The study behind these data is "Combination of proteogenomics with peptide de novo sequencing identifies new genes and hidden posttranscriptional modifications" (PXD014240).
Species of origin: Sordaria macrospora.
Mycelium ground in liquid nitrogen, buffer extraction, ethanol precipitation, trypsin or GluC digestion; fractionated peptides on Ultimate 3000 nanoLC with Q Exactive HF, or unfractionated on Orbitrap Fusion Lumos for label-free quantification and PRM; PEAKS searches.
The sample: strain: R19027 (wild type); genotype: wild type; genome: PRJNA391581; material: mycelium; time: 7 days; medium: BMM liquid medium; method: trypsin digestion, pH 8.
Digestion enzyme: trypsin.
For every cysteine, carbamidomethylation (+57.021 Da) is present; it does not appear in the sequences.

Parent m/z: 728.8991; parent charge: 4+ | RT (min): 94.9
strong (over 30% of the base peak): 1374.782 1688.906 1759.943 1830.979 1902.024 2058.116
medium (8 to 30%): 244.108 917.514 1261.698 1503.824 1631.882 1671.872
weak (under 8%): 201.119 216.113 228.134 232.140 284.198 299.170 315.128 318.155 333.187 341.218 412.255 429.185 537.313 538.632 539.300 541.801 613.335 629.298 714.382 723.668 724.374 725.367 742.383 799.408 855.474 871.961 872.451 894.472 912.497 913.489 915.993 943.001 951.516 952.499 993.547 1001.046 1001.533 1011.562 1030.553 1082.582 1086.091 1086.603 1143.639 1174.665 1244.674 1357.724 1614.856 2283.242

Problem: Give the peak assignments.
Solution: a2 (216.113), int(GVA) (228.134), y2 (232.140), b2 (244.108), int(IIG) (284.198), int(GVAA) (299.170), int(GQE) (315.128), y3 (333.187), int(QLV) (341.218), b4 (429.185), y9(2+) (537.313), b6 (629.298), b7-H2O (724.374), b7-NH3 (725.367), b7 (742.383), b8 (855.474), y16-NH3(2+) (871.961), b9-H2O (894.472), b9 (912.497), y17(2+) (915.993), y8 (917.514), y18-NH3(2+) (943.001), y18(2+) (951.516), b10-H2O (993.547), y19(2+) (1001.046), b10 (1011.562), y21(2+) (1086.091), y21(2+) iso1 (1086.603), y10 (1174.665), y11-NH3 (1244.674), y11 (1261.698), y12 (1374.782), y13 (1503.824), y14-NH3 (1614.856), y14 (1631.882), y15-NH3 (1671.872), y15 (1688.906), y16 (1759.943), y17 (1830.979), y18 (1902.024), y20 (2058.116)

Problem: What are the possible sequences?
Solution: GWGQSIIIGVAAAGQEISTRPFQLVTGR (99%)

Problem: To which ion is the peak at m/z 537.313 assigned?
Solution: That's y9(2+) at m/z 537.313, in other words the last 9 residues (RPFQLVTGR), charge 2+.

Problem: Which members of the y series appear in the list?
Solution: y2, y3, y8, y9, y10, y11, y12, y13, y14, y15, y16, y17, y18, y19, y20 and y21.

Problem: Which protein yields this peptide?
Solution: S-(hydroxymethyl)glutathione dehydrogenase (SMACR_06557, A0A8S8ZYN4), residues 290 to 317.

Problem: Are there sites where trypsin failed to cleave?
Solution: Missed cleavages: none.